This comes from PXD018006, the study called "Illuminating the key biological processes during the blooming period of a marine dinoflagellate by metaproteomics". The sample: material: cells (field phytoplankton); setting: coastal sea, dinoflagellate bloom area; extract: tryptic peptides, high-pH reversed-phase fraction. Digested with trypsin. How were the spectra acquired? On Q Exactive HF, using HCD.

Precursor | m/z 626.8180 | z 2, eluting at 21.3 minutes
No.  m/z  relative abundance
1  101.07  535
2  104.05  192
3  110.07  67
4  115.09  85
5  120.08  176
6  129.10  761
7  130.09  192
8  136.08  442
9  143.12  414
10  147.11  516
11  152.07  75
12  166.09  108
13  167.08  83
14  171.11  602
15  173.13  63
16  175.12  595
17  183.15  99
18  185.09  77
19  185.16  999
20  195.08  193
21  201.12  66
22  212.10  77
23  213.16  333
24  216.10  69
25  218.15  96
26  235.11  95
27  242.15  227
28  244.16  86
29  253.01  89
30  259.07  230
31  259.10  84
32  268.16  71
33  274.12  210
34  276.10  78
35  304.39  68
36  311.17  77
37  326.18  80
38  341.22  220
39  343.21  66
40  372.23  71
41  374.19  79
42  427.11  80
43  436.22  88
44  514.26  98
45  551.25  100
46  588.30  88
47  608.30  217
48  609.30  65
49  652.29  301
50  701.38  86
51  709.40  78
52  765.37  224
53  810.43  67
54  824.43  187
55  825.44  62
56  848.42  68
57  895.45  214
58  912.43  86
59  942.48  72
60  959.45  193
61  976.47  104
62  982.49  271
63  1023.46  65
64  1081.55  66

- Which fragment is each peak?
  147.11 = y1 +K, 218.15 = y2 +A, 436.22 = y4 +M(ox)A, 551.25 = y5 +D, 652.29 = y6 +T, 765.37 = y7 +L, 213.16 = b2 +VI, 341.22 = b3 +Q, 129.10 = y1-H2O, 130.09 = y1-NH3, 201.12 = y2-NH3, 372.23 = y4-CH4SO, 588.30 = y6-CH4SO, 701.38 = y7-CH4SO, 374.19 = y7-H2O^2, 848.42 = y8-CH4SO, 976.47 = y9-CH4SO, 185.16 = a2, 101.07 = imm Q, 104.05 = imm M

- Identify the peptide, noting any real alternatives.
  {"VIQM(ox)LTDM(ox)AAK": "secure"}

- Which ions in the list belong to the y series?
  y1, y2, y4, y5, y6 and y7.

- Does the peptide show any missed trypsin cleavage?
  The peptide contains none.

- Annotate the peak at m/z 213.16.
  The peak at m/z 213.16 is assigned to b2, which represents the first 2 residues (VI), charge 1+.